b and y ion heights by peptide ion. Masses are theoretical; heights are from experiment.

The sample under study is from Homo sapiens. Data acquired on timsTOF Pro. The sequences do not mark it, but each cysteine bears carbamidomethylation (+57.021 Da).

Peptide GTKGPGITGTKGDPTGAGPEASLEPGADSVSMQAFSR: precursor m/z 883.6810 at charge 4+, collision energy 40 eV
• 409.219 — 415 y3
• 480.257 — 465 y4
• 608.315 — 302 y5
• 676.817 — 722 y13++
• 684.859 — 628 b15++
• 713.370 — 999 b16++
• 739.356 — 176 y6
• 777.400 — 515 b18++
• 826.388 — 478 y7
• 870.468 — 151 b10
• 890.447 — 138 b20++
• 925.456 — 434 y8
• 969.482 — 591 b22++
• 1090.545 — 276 b24++
• 1170.611 — 421 b13
• 1181.553 — 471 y24++
• 1352.626 — 251 y13

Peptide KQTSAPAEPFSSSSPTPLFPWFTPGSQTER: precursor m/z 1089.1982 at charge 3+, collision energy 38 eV
• 516.278 — 611 b5
• 653.315 — 569 y11++
• 677.321 — 389 y6
• 684.367 — 298 b7
• 726.849 — 700 y12++
• 774.374 — 430 y7
• 813.410 — 284 b8
• 831.917 — 62 y14++
• 875.422 — 846 y8
• 907.452 — 694 b18++
• 930.968 — 749 y16++
• 980.986 — 999 b19++
• 1231.595 — 361 b12
• 1246.610 — 749 b23++
• 1305.622 — 201 y11
• 1405.659 — 618 b14
• 1662.828 — 284 y14

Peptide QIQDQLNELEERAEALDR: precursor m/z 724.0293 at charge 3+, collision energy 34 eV
• 290.146 — 333 y2
• 370.208 — 416 b3
• 474.267 — 346 y4
• 480.249 — 386 y8++
• 544.770 — 333 y9++
• 601.312 — 513 y10++
• 665.833 — 425 y11++
• 674.347 — 456 y6
• 722.855 — 600 y12++
• 726.378 — 425 b6
• 779.397 — 408 y13++
• 843.426 — 999 y14++
• 884.429 — 346 b15++
• 900.940 — 259 y15++
• 959.490 — 280 y8
• 964.969 — 482 y16++